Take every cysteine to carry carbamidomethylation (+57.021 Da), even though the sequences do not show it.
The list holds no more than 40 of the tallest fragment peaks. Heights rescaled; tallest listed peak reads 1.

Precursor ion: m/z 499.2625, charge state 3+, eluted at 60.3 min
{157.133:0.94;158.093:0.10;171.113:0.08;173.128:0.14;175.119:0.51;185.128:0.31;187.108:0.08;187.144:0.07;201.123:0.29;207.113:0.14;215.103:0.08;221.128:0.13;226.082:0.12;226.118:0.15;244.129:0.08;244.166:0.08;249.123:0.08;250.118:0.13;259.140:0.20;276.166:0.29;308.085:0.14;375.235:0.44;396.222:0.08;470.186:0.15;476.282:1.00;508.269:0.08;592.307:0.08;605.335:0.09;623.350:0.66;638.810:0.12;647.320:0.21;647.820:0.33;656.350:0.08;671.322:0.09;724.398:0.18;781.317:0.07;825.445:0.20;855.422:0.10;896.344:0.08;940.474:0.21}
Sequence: ALQDKDTTFTVTR
Confidence in the match: 99%
Modified residues: none; Molecular formula: C64H106N18O23; Calculated monoisotopic mass: 1494.7678 Da; Mass error: -1.4 ppm; Intensity explained: 78%; Backbone bonds with an ion: 10 of 12; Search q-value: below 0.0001
What each peak is: y1 = 175.119; y2 = 276.166; y3 = 375.235; y4 = 476.282; y5 = 623.350; y6 = 724.398; y7 = 825.445; y8 = 940.474; y10^2 = 592.307; b2 = 185.128; y1-17 = 158.093; y2-17 = 259.140; y5-18 = 605.335; y11-18^2 = 647.320; y11-17^2 = 647.820; b8-18 = 855.422; a2 = 157.133; int TV-28 = 173.128; int TV = 201.123; int TF-28 = 221.128; int DK = 244.129; int TF = 249.123

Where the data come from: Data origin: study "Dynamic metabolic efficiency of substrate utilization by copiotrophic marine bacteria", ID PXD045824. Organisms in this study: Alteromonas macleodii and Ruegeria pomeroyi DSS-3. The protease here was trypsin. The mass spectrometer was Orbitrap Fusion.